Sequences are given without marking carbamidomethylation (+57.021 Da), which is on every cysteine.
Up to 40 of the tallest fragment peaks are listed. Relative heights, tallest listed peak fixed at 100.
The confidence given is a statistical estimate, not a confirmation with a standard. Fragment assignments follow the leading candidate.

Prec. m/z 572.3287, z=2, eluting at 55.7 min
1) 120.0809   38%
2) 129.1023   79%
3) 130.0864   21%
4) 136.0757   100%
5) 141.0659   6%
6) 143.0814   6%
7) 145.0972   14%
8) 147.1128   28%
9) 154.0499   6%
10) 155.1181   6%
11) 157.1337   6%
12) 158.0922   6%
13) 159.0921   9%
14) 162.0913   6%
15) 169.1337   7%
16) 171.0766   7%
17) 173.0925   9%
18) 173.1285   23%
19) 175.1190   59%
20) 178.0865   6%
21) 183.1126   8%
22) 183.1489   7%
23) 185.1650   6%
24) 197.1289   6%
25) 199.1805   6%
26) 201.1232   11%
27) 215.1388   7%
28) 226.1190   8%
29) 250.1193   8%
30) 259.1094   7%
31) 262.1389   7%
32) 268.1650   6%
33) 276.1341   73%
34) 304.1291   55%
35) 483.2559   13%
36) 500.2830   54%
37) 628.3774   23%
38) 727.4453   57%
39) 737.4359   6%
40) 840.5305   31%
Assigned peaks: 175.1190: y1 | 500.2830: y4 | 628.3774: y5 | 727.4453: y6 | 840.5305: y7 | 141.0659: b1 | 304.1291: b2 | 158.0922: y1-NH3 | 483.2559: y4-NH3 | 276.1341: a2 | 136.0757: Imm-Y
Peptide: [+26.0157]-NYIVKPLDR [90%]
Theoretical neutral mass: 1142.6448 Da
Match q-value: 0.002
Protein: Chemotaxis protein CheY (cheY, F7IVK6)
Location: 124-132
Order taken from the database: P6-D8

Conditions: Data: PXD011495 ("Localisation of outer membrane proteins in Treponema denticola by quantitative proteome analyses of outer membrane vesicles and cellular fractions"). In terms of species, the sample is from Treponema denticola ATCC 35405. Experimental condition: strain: ATCC 35405. The peptides result from digestion with trypsin. These spectra were measured on Q Exactive.